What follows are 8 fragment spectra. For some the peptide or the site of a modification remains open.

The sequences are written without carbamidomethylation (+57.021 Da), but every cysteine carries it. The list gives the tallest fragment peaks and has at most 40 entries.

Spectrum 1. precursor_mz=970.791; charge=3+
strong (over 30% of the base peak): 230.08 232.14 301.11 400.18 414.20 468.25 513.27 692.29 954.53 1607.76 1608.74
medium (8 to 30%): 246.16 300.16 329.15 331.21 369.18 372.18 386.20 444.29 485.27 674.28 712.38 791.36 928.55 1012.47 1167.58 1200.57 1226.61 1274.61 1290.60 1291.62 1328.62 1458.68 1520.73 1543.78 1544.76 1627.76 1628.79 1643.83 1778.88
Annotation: y2 = 232.14; b3 = 300.16; ADN internal = 301.11; DNV internal = 329.15; y3 = 331.21; a4 = 386.20; ADNV internal = 400.18; b4 = 414.20; y4 = 444.29; a5 = 485.27; b5 = 513.27; y11-CH4SO = 1226.61; y11 = 1290.60; y13 = 1520.73
Candidates, best first:
1. IADNVSFEDAAAVSMVGM[Oxidation]TSWHMLVGR: 45%
2. IADNVSFEDAAAVSM[Oxidation]VGMTSWHMLVGR: 40%
Protein: Putative NAD-dependent alcohol dehydrogenase (adh4, A0A060HUC6)

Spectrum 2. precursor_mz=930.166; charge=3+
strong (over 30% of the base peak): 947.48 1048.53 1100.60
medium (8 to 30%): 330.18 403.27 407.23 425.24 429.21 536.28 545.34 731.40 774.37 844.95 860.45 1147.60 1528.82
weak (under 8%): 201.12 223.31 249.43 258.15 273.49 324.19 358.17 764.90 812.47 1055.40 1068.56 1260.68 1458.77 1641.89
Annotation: y2-NH3 = 201.12; b3 = 324.19; PPY internal = 358.17; y4 = 403.27; b4-H2O = 407.23; b4 = 425.24; PPYA internal = 429.21; b5-H2O = 536.28; y6 = 545.34; y8 = 731.40; b14++ = 764.90; b7 = 774.37; y17++ = 844.95; y9 = 860.45; y10 = 947.48; y11 = 1048.53; b10 = 1100.60; y12 = 1147.60; y13 = 1260.68; b14 = 1528.82; b15 = 1641.89
Candidates, best first:
1. [Gln->pyro-Glu]-QVLTEYGVKVPPYALVTSEADAAGKAK: 90%
Mods: cyclisation to pyroglutamate on the N-terminus
Formula: C127H202N30O40
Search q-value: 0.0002
Protein: CoA-binding protein (NVIE_003120, A0A060HMT2)

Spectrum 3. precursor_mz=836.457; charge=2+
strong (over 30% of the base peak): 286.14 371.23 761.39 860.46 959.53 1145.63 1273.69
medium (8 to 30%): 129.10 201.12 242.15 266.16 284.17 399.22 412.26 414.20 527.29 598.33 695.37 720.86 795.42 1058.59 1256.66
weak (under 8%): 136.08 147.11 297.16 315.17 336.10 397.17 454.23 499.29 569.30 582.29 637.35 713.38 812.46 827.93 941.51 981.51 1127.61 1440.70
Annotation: y1-H2O = 129.10; Y immonium = 136.08; y1 = 147.11; IQ internal = 242.15; y2-H2O = 266.16; y2 = 284.17; b3 = 286.14; QSV-H2O internal = 297.16; QSV internal = 315.17; a4 = 371.23; b4 = 399.22; y3 = 412.26; GDIQ internal = 414.20; a5 = 499.29; b5 = 527.29; y5 = 598.33; y11++ = 637.35; b7-H2O = 695.37; b7 = 713.38; y6 = 761.39; b8-NH3 = 795.42; b8 = 812.46; precursor-NH3++ = 827.93; y7 = 860.46; y8-H2O = 941.51; y8 = 959.53; y9 = 1058.59; b11-H2O = 1127.61; b11 = 1145.63; y11-NH3 = 1256.66; y11 = 1273.69
Candidates, best first:
1. LGDIQSVVVYADKHK: 99%
Mods: none
Formula: C75H122N20O23
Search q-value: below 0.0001
Protein: Putative inosine-5'-monophosphate dehydrogenase (NVIE_023640, A0A060HJ75)

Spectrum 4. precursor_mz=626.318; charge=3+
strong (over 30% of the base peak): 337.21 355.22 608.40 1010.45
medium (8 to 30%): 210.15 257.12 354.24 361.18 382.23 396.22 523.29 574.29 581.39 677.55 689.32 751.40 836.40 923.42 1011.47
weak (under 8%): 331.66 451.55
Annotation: b3 = 257.12; y3 = 361.18; y5 = 574.29; y6 = 689.32; b8-NH3 = 751.40; y7 = 836.40; y8 = 923.42; y9 = 1010.45
Candidates, best first:
1. AANALVDLVSSFDNVGER: 90%
Mods: none
Formula: C80H129N23O29
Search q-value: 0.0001
Protein: Putative phosphate transport regulator (NVIE_026490, A0A060HN96)

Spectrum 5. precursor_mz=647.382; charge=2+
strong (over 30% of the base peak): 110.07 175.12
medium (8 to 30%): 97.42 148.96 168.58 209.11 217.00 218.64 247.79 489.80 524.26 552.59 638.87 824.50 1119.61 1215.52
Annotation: H immonium = 110.07; y1 = 175.12; HA internal = 209.11; y9++ = 489.80; b5 = 524.26; precursor-NH3++ = 638.87; y8-NH3 = 824.50
Candidates, best first:
1. LAMHAIAAAIRR: 90%
Mods: none
Formula: C56H100N20O13S
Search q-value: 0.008
Protein: Proteasome subunit beta (psmB2, A0A060HI51)

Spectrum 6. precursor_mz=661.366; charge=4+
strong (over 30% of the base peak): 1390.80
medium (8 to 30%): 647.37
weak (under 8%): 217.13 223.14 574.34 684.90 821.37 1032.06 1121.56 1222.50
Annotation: y12++ = 647.37; b8-NH3 = 821.37; b11-H2O = 1121.56; y13 = 1390.80
Candidates, best first:
1. QTTIHGEASTLLPFIYAALAAAARR: 60%

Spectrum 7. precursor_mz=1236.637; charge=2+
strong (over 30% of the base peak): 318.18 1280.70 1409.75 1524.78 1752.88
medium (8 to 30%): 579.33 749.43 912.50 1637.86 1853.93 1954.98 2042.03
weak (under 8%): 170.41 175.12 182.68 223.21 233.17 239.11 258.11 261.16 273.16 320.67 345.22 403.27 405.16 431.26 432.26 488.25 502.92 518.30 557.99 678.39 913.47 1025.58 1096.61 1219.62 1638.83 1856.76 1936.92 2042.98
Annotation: y1 = 175.12; IF-CO internal = 233.17; IF internal = 261.16; b3 = 318.18; y3 = 345.22; a4 = 403.27; b4 = 431.26; y4 = 432.26; b5 = 518.30; y5 = 579.33; y6 = 678.39; y7 = 749.43; y8 = 912.50; y9 = 1025.58; y10 = 1096.61; y12 = 1280.70; y13 = 1409.75; y14 = 1524.78; y15 = 1637.86; y16 = 1752.88; y17 = 1853.93; y18 = 1954.98; y19 = 2042.03
Candidates, best first:
1. GIFLSTTDLDEPSAIYAVFSGIR: 99%
Mods: none
Formula: C113H174N26O36
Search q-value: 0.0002
Protein: Uncharacterized protein (NVIE_009100, A0A060HIJ1)

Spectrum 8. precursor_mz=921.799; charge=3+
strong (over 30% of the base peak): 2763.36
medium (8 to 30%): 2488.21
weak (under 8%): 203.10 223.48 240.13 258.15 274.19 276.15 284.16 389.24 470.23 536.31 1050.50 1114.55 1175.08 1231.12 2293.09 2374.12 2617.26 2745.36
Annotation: b2 = 203.10; y2-H2O = 258.15; y2 = 276.15; b3-H2O = 284.16; y3 = 389.24; y4 = 536.31; b18++ = 1050.50; b19++ = 1114.55; b21 = 2488.21; b22 = 2617.26; precursor = 2763.36
Candidates, best first:
1. TTVNPMGYDRDRPEQLPEKFIEK: 90%
Mods: none
Formula: C121H191N33O39S
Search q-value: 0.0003
Protein: Phosphomevalonate dehydratase large subunit (NVIE_012770, A0A060HQS0)

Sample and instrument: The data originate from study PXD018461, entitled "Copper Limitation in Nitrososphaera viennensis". Sample source (organism): Nitrososphaera viennensis EN76. Digestion protease: trypsin. Spectra were acquired on Q Exactive Plus. The software merged each recognised isotope cluster into one peak at charge 1.